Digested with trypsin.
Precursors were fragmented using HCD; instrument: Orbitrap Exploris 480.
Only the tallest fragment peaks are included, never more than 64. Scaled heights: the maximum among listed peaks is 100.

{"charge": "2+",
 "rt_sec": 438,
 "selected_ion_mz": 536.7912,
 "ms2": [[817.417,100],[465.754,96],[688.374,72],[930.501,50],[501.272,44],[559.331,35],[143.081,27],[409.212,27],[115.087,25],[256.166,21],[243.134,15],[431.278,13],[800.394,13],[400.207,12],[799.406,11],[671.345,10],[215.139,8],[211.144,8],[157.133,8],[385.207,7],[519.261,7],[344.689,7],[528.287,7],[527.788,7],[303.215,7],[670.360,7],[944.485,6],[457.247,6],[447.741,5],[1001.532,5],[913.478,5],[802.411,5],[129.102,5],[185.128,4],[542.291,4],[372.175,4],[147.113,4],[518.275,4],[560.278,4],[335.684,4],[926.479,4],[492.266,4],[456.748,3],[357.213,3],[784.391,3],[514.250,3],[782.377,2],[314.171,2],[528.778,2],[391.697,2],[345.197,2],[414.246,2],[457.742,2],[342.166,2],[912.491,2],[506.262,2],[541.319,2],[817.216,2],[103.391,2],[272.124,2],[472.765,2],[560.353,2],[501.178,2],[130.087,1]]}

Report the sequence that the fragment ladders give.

A neutral mass of 1071.568 Da follows from the precursor at m/z 536.7912 with charge 2+.

y series read C-terminus first; origin at water plus a proton (19.018):
y1 147.113: +128.095 = K
y2 303.215: +156.102 = R
y4 559.331: +256.116 = maybe Q + Q
y5 688.374: +129.043 = E
y6 817.417: +129.043 = E
y7 930.501: +113.084 = L/I
y8 1001.532: +71.031 = A
From the end of the y ladder to the whole peptide (MH+): 71.04 = A

Start at 1.007 (a proton) and follow the b series from the N-terminus:
b2 143.081: +142.074 = maybe A + A
b3 256.166: +113.085 = L/I
b4 385.207: +129.041 = E
b5 514.250: +129.043 = E

Reading, N- to C-terminus: AALEE[gap 256.116]RK (unresolved stretches are given as masses). L = Leu or Ile.

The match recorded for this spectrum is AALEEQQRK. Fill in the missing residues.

256.116 = QQ (calculated 256.117)
Whole peptide: calculated 1071.567 Da, measured 1071.568.

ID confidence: 99%
Ion assignments: 115.087 -> a2, 129.102 -> y1-H2O, 130.087 -> y1-NH3, 143.081 -> b2, 147.113 -> y1, 157.133 -> AL-CO internal, 185.128 -> AL internal, 215.139 -> LE-CO internal, 243.134 -> LE internal, 256.166 -> b3, 303.215 -> y2, 314.171 -> ALE internal, 335.684 -> y5-H2O++, 344.689 -> y5++, 357.213 -> a4, 372.175 -> LEE internal, 385.207 -> b4, 400.207 -> y6-H2O++, 409.212 -> y6++, 414.246 -> y3-NH3, 456.748 -> y7-H2O++, 465.754 -> y7++, 492.266 -> y8-H2O++, 501.272 -> y8++, 514.250 -> b5, 527.788 -> parent-H2O++, 528.287 -> parent-H2O++ isotope, 541.319 -> y4-H2O, 559.331 -> y4, 670.360 -> y5-H2O, 671.345 -> y5-NH3, 688.374 -> y5, 799.406 -> y6-H2O, 800.394 -> y6-NH3, 817.417 -> y6, 912.491 -> y7-H2O, 913.478 -> y7-NH3, 930.501 -> y7, 1001.532 -> y8